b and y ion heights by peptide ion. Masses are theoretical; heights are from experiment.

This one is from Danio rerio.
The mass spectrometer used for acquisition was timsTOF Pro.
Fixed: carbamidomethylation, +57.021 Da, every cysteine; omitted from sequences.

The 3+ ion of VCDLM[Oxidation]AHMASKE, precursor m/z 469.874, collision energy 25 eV
260.1064	203	b2
276.1554	318	y2
363.1874	371	y3
375.1333	310	b3
387.1842	203	y7++
434.2245	221	y4
460.7019	451	y8++
517.2439	999	y9++
565.2650	486	y5
574.7574	760	y10++
654.7727	875	y11++
702.3239	274	y6
773.3610	318	y7
920.3964	80	y8
974.3893	239	b8
1033.4805	610	y9
1045.4264	80	b9

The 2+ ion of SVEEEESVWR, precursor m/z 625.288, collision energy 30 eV
316.1503	293	b3
361.1983	216	y2
445.1929	535	b4
460.2667	210	y3
547.2987	566	y4
574.2355	216	b5
676.3413	604	y5
703.2781	337	b6
790.3101	57	b7
805.3839	999	y6
889.3785	127	b8
934.4265	331	y7
1063.4691	458	y8

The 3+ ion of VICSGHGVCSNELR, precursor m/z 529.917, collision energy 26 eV
288.2030	352	y2
417.2456	72	y3
439.2134	232	y7++
517.2439	551	b5
531.2885	104	y4
536.2537	176	y9++
564.7643	384	y10++
608.2804	248	y11++
618.3206	352	y5
688.2957	999	y12++
744.8378	480	y13++
778.3512	168	y6
810.3927	320	b8
877.4196	72	y7
934.4411	72	y8
1071.5000	80	y9

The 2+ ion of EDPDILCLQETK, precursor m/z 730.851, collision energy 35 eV
377.2031	488	y3
457.1565	125	b4
505.2617	715	y4
570.2406	511	b5
618.3457	534	y5
683.3246	284	b6
778.3763	999	y6
843.3553	272	b7
891.4604	738	y7
956.4393	102	b8
1004.5445	227	y8
1119.5714	284	y9
1216.6241	102	y10

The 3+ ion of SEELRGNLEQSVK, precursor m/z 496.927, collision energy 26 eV
217.0819	106	b2
246.1812	106	y2
333.2133	104	y3
346.1245	97	b3
393.6907	148	b7++
459.2086	64	b4
461.2718	54	y4
514.7540	87	b9++
515.7856	111	y9++
572.3276	368	y10++
578.7833	167	b10++
590.3144	167	y5
615.3097	231	b5
636.8489	999	y11++
672.3311	68	b6
701.3702	122	y12++
703.3985	120	y6
786.3741	71	b7
874.4629	54	y8
899.4581	54	b8

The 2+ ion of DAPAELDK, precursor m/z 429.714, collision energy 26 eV
262.1397	689	y2
284.1241	144	b3
355.1612	118	b4
375.2238	326	y3
504.2664	427	y4
575.3035	561	y5
672.3563	999	y6
743.3934	64	y7

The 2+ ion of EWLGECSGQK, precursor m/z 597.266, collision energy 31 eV
316.1292	126	b2
332.1928	79	y3
419.2249	134	y4
429.2133	83	b3
579.2555	273	y5
708.2981	207	y6
765.3196	999	y7
775.3079	66	b6
878.4036	232	y8
1047.4200	17	b9

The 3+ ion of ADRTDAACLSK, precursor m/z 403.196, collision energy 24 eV
234.1448	178	y2
280.1272	392	b5++
289.6520	525	y5++
315.6457	318	b6++
343.1725	814	b3
347.2289	637	y3
444.2201	281	b4
507.2596	518	y4
511.2584	814	y9++
559.2471	999	b5
568.7719	496	y10++
578.2966	333	y5
630.2842	733	b6
649.3338	348	y6
701.3213	155	b7
764.3607	459	y7
865.4084	67	y8

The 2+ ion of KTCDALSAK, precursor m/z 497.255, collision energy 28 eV
230.1499	462	b2
305.1819	297	y3
390.1806	396	b3
418.2660	281	y4
489.3031	215	y5
505.2075	545	b4
576.2446	726	b5
604.3301	99	y6
689.3287	586	b6
764.3607	784	y7
776.3607	429	b7
847.3978	83	b8
865.4084	999	y8

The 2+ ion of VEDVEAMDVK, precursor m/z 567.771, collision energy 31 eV
229.1183	398	b2
246.1812	382	y2
344.1452	528	b3
361.2082	601	y3
443.2137	260	b4
492.2487	966	y4
563.2858	447	y5
643.2933	73	b6
692.3284	999	y6
791.3968	309	y7
906.4237	479	y8
988.4292	73	b9
1035.4663	171	y9

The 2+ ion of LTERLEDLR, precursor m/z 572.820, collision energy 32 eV
215.1390	79	b2
288.2030	79	y2
344.1816	201	b3
403.2299	194	y3
500.2827	221	b4
532.2725	189	y4
613.3668	96	b5
645.3566	295	y5
742.4094	344	b6
857.4363	999	b7
970.5204	165	b8

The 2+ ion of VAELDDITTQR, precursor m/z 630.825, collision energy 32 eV
300.1554	333	b3
404.2252	414	y3
413.2395	212	b4
505.2729	999	y4
528.2664	454	b5
618.3569	373	y5
643.2933	504	b6
733.3839	605	y6
756.3774	212	b7
848.4108	858	y7
857.4251	373	b8
961.4949	282	y8
1086.5314	101	b10
1090.5375	141	y9
1161.5746	272	y10

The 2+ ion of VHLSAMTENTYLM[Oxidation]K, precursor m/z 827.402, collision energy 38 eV
237.1346	444	b2
294.1482	564	y2
350.2187	449	b3
407.2323	249	y3
437.2507	999	b4
508.2878	537	b5
570.2956	115	y4
639.3283	524	b6
671.3433	355	y5
740.3760	324	b7
785.3862	298	y6
869.4186	244	b8
914.4288	218	y7
983.4615	209	b9
1015.4765	302	y8
1084.5092	231	b10
1146.5170	298	y9
1217.5541	191	y10
1247.5725	213	b11
1304.5861	351	y11
1360.6566	115	b12
1417.6702	164	y12
1507.6920	98	b13

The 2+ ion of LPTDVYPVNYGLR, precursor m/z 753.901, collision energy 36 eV
312.1918	220	b3
345.2245	513	y3
427.2187	999	b4
508.2878	586	y4
526.2872	238	b5
622.3307	192	y5
689.3505	477	b6
721.3992	183	y6
818.4519	779	y7
885.4716	101	b8
981.5153	202	y8
999.5146	247	b9
1080.5836	101	y9
1195.6106	403	y10
1296.6583	431	y11